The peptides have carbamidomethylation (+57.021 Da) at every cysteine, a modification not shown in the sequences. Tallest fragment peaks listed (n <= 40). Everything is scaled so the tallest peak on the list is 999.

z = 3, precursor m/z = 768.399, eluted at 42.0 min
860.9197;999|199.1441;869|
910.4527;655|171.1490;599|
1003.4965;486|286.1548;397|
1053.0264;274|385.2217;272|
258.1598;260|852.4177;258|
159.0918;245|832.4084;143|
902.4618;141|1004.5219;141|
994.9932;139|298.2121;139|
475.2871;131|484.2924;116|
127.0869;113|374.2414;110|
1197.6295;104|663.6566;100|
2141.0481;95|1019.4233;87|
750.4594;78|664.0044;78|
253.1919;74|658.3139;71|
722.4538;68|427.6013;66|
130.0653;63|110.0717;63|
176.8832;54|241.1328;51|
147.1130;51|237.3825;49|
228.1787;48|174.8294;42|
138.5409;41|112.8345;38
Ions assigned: 147.11 -> y1, 374.24 -> y4, 475.29 -> y5, 1197.63 -> y12, 832.41 -> y16++, 860.92 -> y17++, 910.45 -> y18++, 1003.50 -> y19++, 1053.03 -> y20++, 199.14 -> b2, 298.21 -> b3, 484.29 -> b4, 852.42 -> y17-NH3++, 994.99 -> y19-NH3++, 171.15 -> a2, 258.16 -> int. VW-CO, 286.15 -> int. VW, 385.22 -> int. VVW, 110.07 -> immonium H, 159.09 -> immonium W
Putative IDs:
1. VVVWVGTNNHGHTAEQVTGGIK: probable
Modified residues: none
Chemical formula: C101H159N31O31
Intensity explained: 81%
Backbone bonds with an ion: 9 of 21
Protein match: Platelet-activating factor acetylhydrolase IB subunit alpha1 (PAFAH1B3, Q15102)
Species: Homo sapiens
Order not fixed by the main ion series: T7-H10, G11-V17, G19-I21

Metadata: Sample: Homo sapiens. MS2 fragmentation method: HCD.